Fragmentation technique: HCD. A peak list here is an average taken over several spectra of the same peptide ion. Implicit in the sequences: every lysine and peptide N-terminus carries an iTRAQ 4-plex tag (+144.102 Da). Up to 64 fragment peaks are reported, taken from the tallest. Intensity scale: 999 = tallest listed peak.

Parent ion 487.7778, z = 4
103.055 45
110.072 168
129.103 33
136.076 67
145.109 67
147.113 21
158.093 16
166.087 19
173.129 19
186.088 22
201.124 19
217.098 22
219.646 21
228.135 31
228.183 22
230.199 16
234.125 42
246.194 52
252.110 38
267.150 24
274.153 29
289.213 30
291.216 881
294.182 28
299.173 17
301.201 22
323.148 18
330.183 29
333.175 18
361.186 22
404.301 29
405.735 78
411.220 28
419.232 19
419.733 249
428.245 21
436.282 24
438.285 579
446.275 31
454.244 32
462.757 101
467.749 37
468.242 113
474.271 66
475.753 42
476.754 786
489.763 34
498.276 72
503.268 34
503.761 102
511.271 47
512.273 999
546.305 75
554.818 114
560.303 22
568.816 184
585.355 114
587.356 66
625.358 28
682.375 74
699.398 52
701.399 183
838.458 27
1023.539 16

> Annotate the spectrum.
y1 +K = 291.216; y2 +F = 438.285; y2++ = 219.646; y3 +F = 585.355; y4 +N = 699.398; b1 +E = 274.153; b2 +S = 361.186; b3 +L = 474.271; b4 +L = 587.356; b5 +N = 701.399; b6 +H = 838.458; b6++ = 419.733; b7++ +N = 476.754; b8 +A = 1023.539; b8++ = 512.273; b9++ +I = 568.816; b10++ +I = 625.358; b11++ +N = 682.375; b6-NH3++ = 411.220; b7-H2O++ = 467.749; b7-NH3++ = 468.242; b8-H2O++ = 503.268; b8-NH3++ = 503.761; b9-NH3++ = 560.303; a3 = 446.275; int(NA-CO) = 158.093; int(SL-CO) = 173.129; int(NA) = 186.088; int(SL) = 201.124; int(LN) = 228.135; int(NH) = 252.110; int(NAI) = 299.173; int(HNA) = 323.148; int(SLLN) = 428.245; H immonium = 110.072; intact tag = 145.109

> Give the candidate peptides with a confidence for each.
1. ESLLNHNAIINFFK (firm)

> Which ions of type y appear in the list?
y1, y2, y3 and y4.

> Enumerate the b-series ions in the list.
b1, b2, b3, b4, b5, b6, b7, b8, b9, b10 and b11.

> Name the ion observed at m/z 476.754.
You are looking at b7++ at m/z 476.754, which corresponds to the first 7 residues (ESLLNHN), charge 2+.